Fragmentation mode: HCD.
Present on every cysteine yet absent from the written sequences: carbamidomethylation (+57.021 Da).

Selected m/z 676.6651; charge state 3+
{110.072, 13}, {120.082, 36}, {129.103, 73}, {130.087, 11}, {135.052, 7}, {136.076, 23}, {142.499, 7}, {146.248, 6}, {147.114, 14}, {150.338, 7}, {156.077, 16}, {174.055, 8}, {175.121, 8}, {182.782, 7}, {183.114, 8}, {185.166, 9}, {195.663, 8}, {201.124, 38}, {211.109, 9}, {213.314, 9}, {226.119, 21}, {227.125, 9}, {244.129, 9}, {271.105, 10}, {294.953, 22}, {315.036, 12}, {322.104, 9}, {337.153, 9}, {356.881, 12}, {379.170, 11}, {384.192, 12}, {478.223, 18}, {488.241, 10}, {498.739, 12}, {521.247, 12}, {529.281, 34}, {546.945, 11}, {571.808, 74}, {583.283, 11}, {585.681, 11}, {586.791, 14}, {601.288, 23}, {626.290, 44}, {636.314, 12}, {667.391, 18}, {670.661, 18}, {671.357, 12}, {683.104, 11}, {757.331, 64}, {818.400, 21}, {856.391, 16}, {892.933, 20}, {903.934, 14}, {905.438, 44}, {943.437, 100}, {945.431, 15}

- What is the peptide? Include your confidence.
  DKEEVKNEISVMNQLDH
Match probability: 0.99

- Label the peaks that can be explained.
  110.072: H immonium | 156.077: y1 | 226.119: b2-H2O | 244.129: b2 | 271.105: y2 | 379.170: y6++ | 384.192: y3 | 478.223: b8-NH3++ | 583.283: b5-H2O | 586.791: b10++ | 601.288: b5 | 626.290: y5 | 670.661: precursor-H2O+++ | 757.331: y6 | 856.391: y7 | 892.933: y15++ | 943.437: y8

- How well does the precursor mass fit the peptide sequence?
  The error is +5.2 ppm, given a calculated m/z of 676.6616.

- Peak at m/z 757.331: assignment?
  m/z 757.331 is identified as y6, representing the last 6 residues (MNQLDH), charge 1+.